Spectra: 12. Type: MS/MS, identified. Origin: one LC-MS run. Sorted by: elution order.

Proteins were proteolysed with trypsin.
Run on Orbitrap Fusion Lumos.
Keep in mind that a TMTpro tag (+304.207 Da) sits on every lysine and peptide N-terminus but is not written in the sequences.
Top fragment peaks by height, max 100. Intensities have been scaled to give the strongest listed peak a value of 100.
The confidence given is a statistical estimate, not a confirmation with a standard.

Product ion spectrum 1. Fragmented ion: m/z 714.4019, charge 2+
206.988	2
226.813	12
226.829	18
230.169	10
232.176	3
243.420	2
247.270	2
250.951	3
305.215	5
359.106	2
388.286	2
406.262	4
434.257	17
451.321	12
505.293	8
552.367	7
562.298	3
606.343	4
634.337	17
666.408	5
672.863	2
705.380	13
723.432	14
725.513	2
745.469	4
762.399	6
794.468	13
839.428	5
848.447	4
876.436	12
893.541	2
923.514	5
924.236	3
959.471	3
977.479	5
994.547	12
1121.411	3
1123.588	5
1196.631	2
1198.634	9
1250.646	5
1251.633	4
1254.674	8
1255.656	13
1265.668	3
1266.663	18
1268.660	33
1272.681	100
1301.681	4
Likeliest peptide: EAEAGNTK
Confidence in the match: secure
Runners-up: none
Intensity explained: 37%; Observed mass: 1426.789 Da
Fragment assignments:
| m/z | ion |
|---|---|
| 634.337 | b3 |
| 434.257 | b1 |
| 723.432 | y4 |
| 794.468 | y5 |
| 705.380 | b4 |
| 451.321 | y1 |
| 994.547 | y7 |
| 876.436 | b6 |
| 505.293 | b2 |
| 552.367 | y2 |
| 762.399 | b5 |
| 923.514 | y6 |
| 666.408 | y3 |
| 977.479 | b7 |
| 305.215 | tag ion |
| 406.262 | a1 |
| 606.343 | a3 |
| 848.447 | a6 |
| 959.471 | b7-H2O |

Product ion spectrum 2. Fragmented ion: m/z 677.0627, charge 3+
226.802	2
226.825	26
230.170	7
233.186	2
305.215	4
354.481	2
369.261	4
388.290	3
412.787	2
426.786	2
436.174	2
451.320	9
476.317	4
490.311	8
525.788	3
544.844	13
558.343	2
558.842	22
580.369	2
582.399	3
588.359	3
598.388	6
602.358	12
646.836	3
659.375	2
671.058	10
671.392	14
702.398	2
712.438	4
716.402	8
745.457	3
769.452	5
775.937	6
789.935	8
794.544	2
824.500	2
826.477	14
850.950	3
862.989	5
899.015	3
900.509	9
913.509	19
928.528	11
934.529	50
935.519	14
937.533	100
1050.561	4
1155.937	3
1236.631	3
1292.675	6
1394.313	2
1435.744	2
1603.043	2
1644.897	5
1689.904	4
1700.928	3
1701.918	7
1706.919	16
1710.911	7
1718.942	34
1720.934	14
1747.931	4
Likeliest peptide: KGGQHSGGNFK
Confidence in the match: secure
Runners-up: none
Intensity explained: 30%; Observed mass: 2028.166 Da
Fragment assignments:
| m/z | ion |
|---|---|
| 558.842 | b5(2+) |
| 913.509 | y6 |
| 826.477 | y5 |
| 671.392 | parent-NH3(3+) |
| 602.358 | b6(2+) |
| 671.058 | parent-H2O(3+) |
| 451.320 | y1 |
| 490.311 | b4(2+) |
| 716.402 | b9(2+) |
| 789.935 | b10(2+) |
| 1292.675 | y10 |
| 598.388 | y2 |
| 769.452 | y4 |
| 305.215 | tag ion |
| 1050.561 | y7 |
| 712.438 | y3 |
| 369.261 | b1(2+) |
| 525.788 | y7(2+) |
| 646.836 | y10(2+) |
| 659.375 | b8(2+) |
| 794.544 | b2 |

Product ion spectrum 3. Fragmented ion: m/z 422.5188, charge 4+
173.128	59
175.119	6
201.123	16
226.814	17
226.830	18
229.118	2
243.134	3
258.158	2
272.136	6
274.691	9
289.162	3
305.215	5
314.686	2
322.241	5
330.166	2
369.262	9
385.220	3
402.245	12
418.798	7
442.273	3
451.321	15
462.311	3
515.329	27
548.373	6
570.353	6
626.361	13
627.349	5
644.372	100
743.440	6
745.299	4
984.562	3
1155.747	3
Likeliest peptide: KVSTDPK
Confidence in the match: probable
Runners-up: none
Intensity explained: 16%; Observed mass: 1686.046 Da
Fragment assignments:
| m/z | ion |
|---|---|
| 451.321 | y1 |
| 369.262 | b1(2+) |
| 274.691 | y2(2+) |
| 418.798 | b2(2+) |
| 548.373 | y2 |
| 570.353 | b5(2+) |
| 305.215 | tag ion |
| 462.311 | b3(2+) |

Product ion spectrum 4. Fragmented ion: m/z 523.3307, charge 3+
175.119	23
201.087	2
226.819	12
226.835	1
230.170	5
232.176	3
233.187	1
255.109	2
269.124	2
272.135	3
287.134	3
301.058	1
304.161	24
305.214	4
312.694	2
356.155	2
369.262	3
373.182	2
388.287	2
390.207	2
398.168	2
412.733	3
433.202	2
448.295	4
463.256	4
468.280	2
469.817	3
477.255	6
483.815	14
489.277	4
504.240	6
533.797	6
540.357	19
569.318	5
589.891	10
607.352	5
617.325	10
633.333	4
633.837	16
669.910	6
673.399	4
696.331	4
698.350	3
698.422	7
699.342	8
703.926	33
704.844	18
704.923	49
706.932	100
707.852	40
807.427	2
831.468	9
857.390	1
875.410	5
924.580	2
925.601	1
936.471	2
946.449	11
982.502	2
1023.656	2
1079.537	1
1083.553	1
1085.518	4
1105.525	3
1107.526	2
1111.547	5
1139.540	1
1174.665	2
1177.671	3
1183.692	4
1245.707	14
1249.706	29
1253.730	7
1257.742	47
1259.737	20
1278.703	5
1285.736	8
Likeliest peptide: KASAIVTNR
Confidence in the match: probable
Runners-up: none
Intensity explained: 15%; Observed mass: 1566.970 Da
Fragment assignments:
| m/z | ion |
|---|---|
| 175.119 | y1 |
| 540.357 | b5(2+) |
| 483.815 | b4(2+) |
| 589.891 | b6(2+) |
| 831.468 | y8 |
| 448.295 | b3(2+) |
| 305.214 | tag ion |
| 489.277 | y4 |
| 673.399 | y6 |
| 369.262 | b1(2+) |
| 272.135 | y2-NH3 |
| 390.207 | y3 |
| 373.182 | y3-NH3 |
Further peaks fit a co-eluting peptide: YRAEELAEER [z=3] - y2 304.161, y3 433.202, y4 504.240, y5 617.325, y7 875.410, y8 946.449

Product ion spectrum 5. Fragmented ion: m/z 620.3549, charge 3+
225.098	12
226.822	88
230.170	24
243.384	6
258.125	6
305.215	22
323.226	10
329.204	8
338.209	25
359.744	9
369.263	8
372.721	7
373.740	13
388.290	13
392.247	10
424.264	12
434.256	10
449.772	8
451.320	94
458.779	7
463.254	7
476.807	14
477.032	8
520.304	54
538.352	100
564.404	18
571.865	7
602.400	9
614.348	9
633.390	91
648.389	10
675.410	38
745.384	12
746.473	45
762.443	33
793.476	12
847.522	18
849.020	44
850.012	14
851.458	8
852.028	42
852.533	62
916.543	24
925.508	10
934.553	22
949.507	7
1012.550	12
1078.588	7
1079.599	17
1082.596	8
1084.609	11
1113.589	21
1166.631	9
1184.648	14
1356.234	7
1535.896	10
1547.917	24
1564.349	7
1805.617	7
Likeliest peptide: SQLITSYSHSK
Confidence in the match: secure
Runners-up: none
Intensity explained: 55%; Observed mass: 1858.043 Da
Fragment assignments:
| m/z | ion |
|---|---|
| 538.352 | y2 |
| 451.320 | y1 |
| 633.390 | b3 |
| 520.304 | b2 |
| 746.473 | b4 |
| 675.410 | y3 |
| 762.443 | y4 |
| 338.209 | y3(2+) |
| 916.543 | b6-H2O |
| 305.215 | tag ion |
| 934.553 | b6 |
| 1113.589 | y7 |
| 847.522 | b5 |
| 1079.599 | b7-H2O |
| 1184.648 | b8 |
| 225.098 | internal-SH |
| 925.508 | y5 |
| 392.247 | b1 |
| 614.348 | parent-H2O(3+) |
| 1166.631 | b8-H2O |
| 329.204 | y3-H2O(2+) |
| 463.254 | y5(2+) |
| 372.721 | y4-H2O(2+) |

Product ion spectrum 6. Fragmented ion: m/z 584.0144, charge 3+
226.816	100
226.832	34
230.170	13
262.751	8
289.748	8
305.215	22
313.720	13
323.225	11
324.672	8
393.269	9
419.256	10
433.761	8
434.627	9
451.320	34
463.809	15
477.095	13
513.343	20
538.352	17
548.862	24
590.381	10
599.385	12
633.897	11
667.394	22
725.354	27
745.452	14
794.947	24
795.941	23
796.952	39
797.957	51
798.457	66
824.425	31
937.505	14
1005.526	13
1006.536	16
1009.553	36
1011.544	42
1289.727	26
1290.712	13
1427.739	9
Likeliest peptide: RPIAAIVATSYQR
Confidence in the match: secure
Runners-up: none
Intensity explained: 24%; Observed mass: 1749.021 Da
Fragment assignments:
| m/z | ion |
|---|---|
| 824.425 | y7 |
| 725.354 | y6 |
| 1289.727 | y12 |
| 548.862 | b8(2+) |
| 305.215 | tag ion |
| 513.343 | b7(2+) |
| 463.809 | b6(2+) |
| 937.505 | y8 |
| 599.385 | b9(2+) |
| 633.897 | b10-H2O(2+) |
| 590.381 | b9-H2O(2+) |

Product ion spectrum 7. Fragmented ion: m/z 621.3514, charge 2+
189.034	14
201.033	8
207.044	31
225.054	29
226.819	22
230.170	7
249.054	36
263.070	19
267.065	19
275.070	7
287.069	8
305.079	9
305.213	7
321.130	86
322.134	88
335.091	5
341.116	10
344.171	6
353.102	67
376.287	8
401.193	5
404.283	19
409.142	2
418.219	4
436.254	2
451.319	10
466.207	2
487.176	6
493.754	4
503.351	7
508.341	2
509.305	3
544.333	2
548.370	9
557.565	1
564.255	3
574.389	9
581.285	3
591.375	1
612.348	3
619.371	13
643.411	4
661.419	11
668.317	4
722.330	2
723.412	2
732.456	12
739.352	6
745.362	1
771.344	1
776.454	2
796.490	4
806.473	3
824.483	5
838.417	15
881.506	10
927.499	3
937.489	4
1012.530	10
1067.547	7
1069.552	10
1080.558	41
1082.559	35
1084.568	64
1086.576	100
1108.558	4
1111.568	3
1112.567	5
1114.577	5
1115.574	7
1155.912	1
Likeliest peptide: VVASYGWR
Confidence in the match: probable
Runners-up: none
Intensity explained: 14%; Observed mass: 1240.688 Da
Fragment assignments:
| m/z | ion |
|---|---|
| 404.283 | b1 |
| 838.417 | y7 |
| 661.419 | b4 |
| 881.506 | b6 |
| 574.389 | b3 |
| 376.287 | a1 |
| 503.351 | b2 |
| 305.213 | tag ion |
| 344.171 | y2-NH3 |
| 739.352 | y6 |
| 824.483 | b5 |
| 401.193 | y3-NH3 |
| 668.317 | y5 |
| 643.411 | b4-H2O |
| 796.490 | a5 |
| 418.219 | y3 |
| 806.473 | b5-H2O |
| 564.255 | y4-NH3 |
| 581.285 | y4 |
| 612.348 | parent-H2O(2+) |
| 722.330 | y6-NH3 |

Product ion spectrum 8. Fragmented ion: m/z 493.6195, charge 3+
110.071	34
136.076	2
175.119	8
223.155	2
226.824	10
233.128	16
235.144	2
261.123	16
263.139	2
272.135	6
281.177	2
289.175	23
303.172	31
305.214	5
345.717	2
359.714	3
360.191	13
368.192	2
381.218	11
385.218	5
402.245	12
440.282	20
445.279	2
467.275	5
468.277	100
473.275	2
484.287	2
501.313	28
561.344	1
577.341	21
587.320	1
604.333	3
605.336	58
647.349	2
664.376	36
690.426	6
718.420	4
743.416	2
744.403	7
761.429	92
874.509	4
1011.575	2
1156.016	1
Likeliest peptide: YHLPYVLNR
Confidence in the match: secure
Runners-up: none
Intensity explained: 91%; Observed mass: 1477.837 Da
Fragment assignments:
| m/z | ion |
|---|---|
| 468.277 | b1 |
| 761.429 | y6 |
| 605.336 | b2 |
| 664.376 | y5 |
| 110.071 | imm. H |
| 303.172 | b2(2+) |
| 501.313 | y4 |
| 577.341 | a2 |
| 440.282 | a1 |
| 261.123 | internal-PY |
| 233.128 | internal-PY-CO |
| 360.191 | internal-PYV |
| 402.245 | y3 |
| 381.218 | y6(2+) |
| 175.119 | y1 |
| 744.403 | y6-NH3 |
| 272.135 | y2-NH3 |
| 690.426 | a3 |
| 385.218 | y3-NH3 |
| 305.214 | tag ion |
| 874.509 | y7 |
| 718.420 | b3 |
| 359.714 | b3(2+) |
| 136.076 | imm. Y |
| 473.275 | internal-LPYV |
| 484.287 | y4-NH3 |
| 647.349 | y5-NH3 |
| 235.144 | internal-YV-CO |
| 263.139 | internal-YV |
| 1011.575 | y8 |
| 587.320 | b2-H2O |

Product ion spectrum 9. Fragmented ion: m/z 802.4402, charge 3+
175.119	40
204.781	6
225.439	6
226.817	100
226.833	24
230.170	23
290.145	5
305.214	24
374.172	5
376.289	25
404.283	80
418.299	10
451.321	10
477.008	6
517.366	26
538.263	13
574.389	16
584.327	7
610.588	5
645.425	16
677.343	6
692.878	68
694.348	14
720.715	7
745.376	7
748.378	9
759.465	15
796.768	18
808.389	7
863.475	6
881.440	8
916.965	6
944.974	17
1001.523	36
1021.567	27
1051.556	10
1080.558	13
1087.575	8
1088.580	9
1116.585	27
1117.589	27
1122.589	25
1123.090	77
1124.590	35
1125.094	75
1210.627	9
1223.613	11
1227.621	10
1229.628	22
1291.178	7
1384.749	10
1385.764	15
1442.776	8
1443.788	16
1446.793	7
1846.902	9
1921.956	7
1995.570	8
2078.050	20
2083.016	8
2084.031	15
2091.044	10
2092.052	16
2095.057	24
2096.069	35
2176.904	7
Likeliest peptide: VLGANFDGSKNGVFTDR
Confidence in the match: secure
Runners-up: none
Intensity explained: 37%; Observed mass: 2404.299 Da
Fragment assignments:
| m/z | ion |
|---|---|
| 404.283 | b1 |
| 692.878 | y10(2+) |
| 175.119 | y1 |
| 1001.523 | y16(2+) |
| 1021.567 | b7 |
| 517.366 | b2 |
| 376.289 | a1 |
| 305.214 | tag ion |
| 796.768 | parent-NH3(3+) |
| 944.974 | y15(2+) |
| 645.425 | b4 |
| 574.389 | b3 |
| 759.465 | b5 |
| 1385.764 | y10 iso1 |
| 694.348 | y6 |
| 538.263 | y4 |
| 1384.749 | y10 |
| 808.389 | y7 |
| 290.145 | y2 |
| 374.172 | y3-NH3 |

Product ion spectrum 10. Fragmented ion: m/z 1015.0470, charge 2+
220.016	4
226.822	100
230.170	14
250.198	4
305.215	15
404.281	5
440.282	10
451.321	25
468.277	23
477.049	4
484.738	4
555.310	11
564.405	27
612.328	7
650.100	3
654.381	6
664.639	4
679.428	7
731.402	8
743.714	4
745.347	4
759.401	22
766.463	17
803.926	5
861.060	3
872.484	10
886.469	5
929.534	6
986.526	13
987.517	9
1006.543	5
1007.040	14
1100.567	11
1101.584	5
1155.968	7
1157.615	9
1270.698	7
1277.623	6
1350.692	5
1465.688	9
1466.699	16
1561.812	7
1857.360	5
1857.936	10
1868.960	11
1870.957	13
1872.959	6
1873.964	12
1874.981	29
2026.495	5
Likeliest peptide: YSGFLNNYSDLK
Confidence in the match: secure
Runners-up: none
Intensity explained: 43%; Observed mass: 2028.079 Da
Fragment assignments:
| m/z | ion |
|---|---|
| 564.405 | y2 |
| 451.321 | y1 |
| 468.277 | b1 |
| 759.401 | b4 |
| 766.463 | y4 |
| 305.215 | tag ion |
| 986.526 | b6 |
| 555.310 | b2 |
| 1100.567 | b7 |
| 440.282 | a1 |
| 872.484 | b5 |
| 1157.615 | y7 |
| 1465.688 | b10 |
| 731.402 | a4 |
| 1561.812 | y11 |
| 679.428 | y3 |
| 1270.698 | y8 |
| 612.328 | b3 |
| 929.534 | y5 |
| 1006.543 | parent-NH3(2+) |

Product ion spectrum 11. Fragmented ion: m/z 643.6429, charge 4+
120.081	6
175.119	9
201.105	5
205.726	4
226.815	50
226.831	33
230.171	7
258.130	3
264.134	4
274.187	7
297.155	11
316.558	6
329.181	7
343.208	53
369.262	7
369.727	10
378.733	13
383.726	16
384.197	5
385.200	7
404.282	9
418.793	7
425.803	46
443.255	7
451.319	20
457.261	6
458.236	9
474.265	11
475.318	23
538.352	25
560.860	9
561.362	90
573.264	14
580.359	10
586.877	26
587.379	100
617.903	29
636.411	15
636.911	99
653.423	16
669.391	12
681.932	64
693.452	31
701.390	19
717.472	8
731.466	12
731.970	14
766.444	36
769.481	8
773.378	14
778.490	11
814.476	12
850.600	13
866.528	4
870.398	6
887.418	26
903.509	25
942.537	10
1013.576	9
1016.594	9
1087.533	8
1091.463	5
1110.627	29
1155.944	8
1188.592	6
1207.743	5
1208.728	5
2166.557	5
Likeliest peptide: KVVADIAGVPAQINIAEVR
Confidence in the match: secure
Runners-up: none
Intensity explained: 29%; Observed mass: 2570.542 Da
Fragment assignments:
| m/z | ion |
|---|---|
| 561.362 | b5(2+) |
| 681.932 | b8(2+) |
| 1110.627 | y10 |
| 617.903 | b6(2+) |
| 701.390 | y6 |
| 653.423 | b7(2+) |
| 731.970 | b9(2+) iso1 |
| 731.466 | b9(2+) |
| 814.476 | y7 |
| 297.155 | internal-PAQ |
| 474.265 | y4 |
| 942.537 | y8 |
| 175.119 | y1 |
| 1013.576 | y9 |
| 369.262 | b1(2+) |
| 418.793 | b2(2+) |
| 274.187 | y2 |
Further peaks fit a co-eluting peptide: VAPTTELFPMSK [z=3] - y1 451.319, b2 475.318, y2 538.352, y3 669.391, y4 766.444, b6 903.509, b7 1016.594

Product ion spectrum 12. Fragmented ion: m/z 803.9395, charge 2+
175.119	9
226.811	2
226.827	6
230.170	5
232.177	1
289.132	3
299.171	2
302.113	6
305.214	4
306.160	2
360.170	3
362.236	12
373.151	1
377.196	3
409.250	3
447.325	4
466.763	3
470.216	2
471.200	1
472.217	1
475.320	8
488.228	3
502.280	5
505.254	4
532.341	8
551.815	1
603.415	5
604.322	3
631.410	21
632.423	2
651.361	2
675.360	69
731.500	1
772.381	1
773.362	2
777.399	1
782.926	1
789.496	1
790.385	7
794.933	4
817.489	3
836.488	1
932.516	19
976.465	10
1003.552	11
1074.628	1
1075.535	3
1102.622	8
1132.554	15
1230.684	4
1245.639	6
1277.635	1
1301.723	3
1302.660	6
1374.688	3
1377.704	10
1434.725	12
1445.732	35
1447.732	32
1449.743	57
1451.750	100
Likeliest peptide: GLGVWDAVQAMR
Confidence in the match: secure
Runners-up: none
Intensity explained: 48%; Observed mass: 1605.864 Da
Fragment assignments:
| m/z | ion |
|---|---|
| 675.360 | y6 |
| 631.410 | b4 |
| 932.516 | b6 |
| 1132.554 | y10 |
| 362.236 | b1 |
| 1003.552 | b7 |
| 976.465 | y8 |
| 175.119 | y1 |
| 475.320 | b2 |
| 1102.622 | b8 |
| 532.341 | b3 |
| 790.385 | y7 |
| 1245.639 | y11 |
| 302.113 | internal-WD |
| 603.415 | a4 |
| 305.214 | tag ion |
| 447.325 | a2 |
| 505.254 | y4 |
| 794.933 | parent-H2O(2+) |
| 1230.684 | b9 |
| 289.132 | y2-NH3 |
| 377.196 | y3 |
| 488.228 | y4-NH3 |
| 1075.535 | y9 |
| 1301.723 | b10 |
| 360.170 | y3-NH3 |
| 604.322 | y5 |
| 817.489 | b5 |
| 773.362 | y7-NH3 |
| 299.171 | internal-AVQ |
| 306.160 | y2 |
| 373.151 | internal-WDA |
| 472.217 | internal-VWDA |
| 1074.628 | a8 |
| 772.381 | y7-H2O |
| 789.496 | a5 |